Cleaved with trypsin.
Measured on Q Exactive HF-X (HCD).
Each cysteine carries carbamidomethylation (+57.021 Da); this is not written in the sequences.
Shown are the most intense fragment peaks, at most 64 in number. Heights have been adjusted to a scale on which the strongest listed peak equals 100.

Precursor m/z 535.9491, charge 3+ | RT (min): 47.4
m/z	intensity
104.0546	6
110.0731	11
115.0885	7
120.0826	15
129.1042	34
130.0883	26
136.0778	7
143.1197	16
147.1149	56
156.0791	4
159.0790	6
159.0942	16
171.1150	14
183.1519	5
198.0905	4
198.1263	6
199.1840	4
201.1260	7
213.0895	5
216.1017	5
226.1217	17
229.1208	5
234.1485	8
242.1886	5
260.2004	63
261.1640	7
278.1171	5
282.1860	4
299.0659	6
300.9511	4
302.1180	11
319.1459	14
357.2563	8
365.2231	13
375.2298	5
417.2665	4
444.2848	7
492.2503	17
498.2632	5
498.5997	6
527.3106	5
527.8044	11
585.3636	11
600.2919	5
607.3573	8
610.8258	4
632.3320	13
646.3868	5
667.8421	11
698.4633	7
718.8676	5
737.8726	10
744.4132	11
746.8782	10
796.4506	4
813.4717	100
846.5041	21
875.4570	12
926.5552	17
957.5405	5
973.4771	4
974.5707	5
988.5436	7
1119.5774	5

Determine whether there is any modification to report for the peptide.
No, there is none to report.

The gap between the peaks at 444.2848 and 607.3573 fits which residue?
It works out to 163.0725, which fits tyrosine (Y) (residue mass 163.0633).

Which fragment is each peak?
104.0546 = imm. M, 110.0731 = imm. H, 129.1042 = y1-H2O, 130.0883 = y1-NH3, 136.0778 = imm. Y, 143.1197 = a2, 147.1149 = y1, 171.1150 = b2, 198.0905 = internal GTG-H2O, 216.1017 = internal GTG, 242.1886 = y2-H2O, 260.2004 = y2, 357.2563 = y3, 444.2848 = y4, 600.2919 = b7-H2O, 607.3573 = y5, 610.8258 = y10^2, 667.8421 = y12^2, 737.8726 = y14-H2O^2, 744.4132 = y6, 746.8782 = y14^2, 875.4570 = y7, 988.5436 = y8, 1119.5774 = y9

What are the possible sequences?
LGTGGTMIMHYSPLK
Estimated confidence: 0.99

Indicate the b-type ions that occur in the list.
b2.

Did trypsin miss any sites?
It has none.

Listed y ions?
y1, y2, y3, y4, y5, y6, y7, y8, y9, y10, y12 and y14.